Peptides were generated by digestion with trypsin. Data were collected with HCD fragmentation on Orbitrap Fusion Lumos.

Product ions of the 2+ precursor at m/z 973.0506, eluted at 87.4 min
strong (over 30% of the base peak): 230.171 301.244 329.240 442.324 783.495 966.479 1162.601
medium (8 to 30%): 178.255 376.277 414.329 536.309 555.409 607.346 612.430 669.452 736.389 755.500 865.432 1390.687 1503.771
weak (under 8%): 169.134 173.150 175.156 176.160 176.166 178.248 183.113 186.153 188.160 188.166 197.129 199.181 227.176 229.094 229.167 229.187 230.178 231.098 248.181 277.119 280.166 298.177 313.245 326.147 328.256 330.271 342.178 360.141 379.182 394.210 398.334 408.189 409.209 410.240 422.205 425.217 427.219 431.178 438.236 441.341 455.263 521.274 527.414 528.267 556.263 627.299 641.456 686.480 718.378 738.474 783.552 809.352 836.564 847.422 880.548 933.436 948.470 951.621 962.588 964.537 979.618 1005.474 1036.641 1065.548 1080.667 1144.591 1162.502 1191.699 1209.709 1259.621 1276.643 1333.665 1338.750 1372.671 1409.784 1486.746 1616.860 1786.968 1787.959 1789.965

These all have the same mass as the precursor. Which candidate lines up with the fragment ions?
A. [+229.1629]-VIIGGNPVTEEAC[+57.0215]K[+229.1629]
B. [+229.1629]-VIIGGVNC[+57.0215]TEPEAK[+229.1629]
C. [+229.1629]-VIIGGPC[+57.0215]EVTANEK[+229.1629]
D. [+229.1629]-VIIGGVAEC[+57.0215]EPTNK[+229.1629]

A.

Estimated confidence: very high, 99%
Peak assignments:
169.134	PV-CO internal
197.129	PV internal
199.181	II-CO internal
227.176	II internal
229.094	GGN internal
230.171	intact tag
231.098	TE internal
280.166	PVT-H2O internal
298.177	PVT internal
301.244	a1
326.147	GGNP internal
329.240	b1
342.178	IGGN internal
360.141	TEE internal
376.277	y1
414.329	a2
427.219	PVTE internal
431.178	TEEA internal
442.324	b2
527.414	a3
536.309	y2
555.409	b3
556.263	PVTEE internal
607.346	y3
612.430	b4
627.299	PVTEEA internal
641.456	a5
669.452	b5
718.378	y4-H2O
736.389	y4
755.500	a6
783.495	b6
847.422	y5-H2O
865.432	y5
880.548	b7
948.470	y6-H2O
951.621	a8
962.588	b8-NH3
964.537	prec-NH3²⁺
966.479	y6
979.618	b8
1065.548	y7
1080.667	b9
1144.591	y8-H2O
1162.601	y8
1191.699	b10-H2O
1209.709	b10
1259.621	y9-NH3
1276.643	y9
1333.665	y10
1338.750	b11
1372.671	y11-H2O
1390.687	y11
1409.784	b12
1486.746	y12-NH3
1503.771	y12
1616.860	y13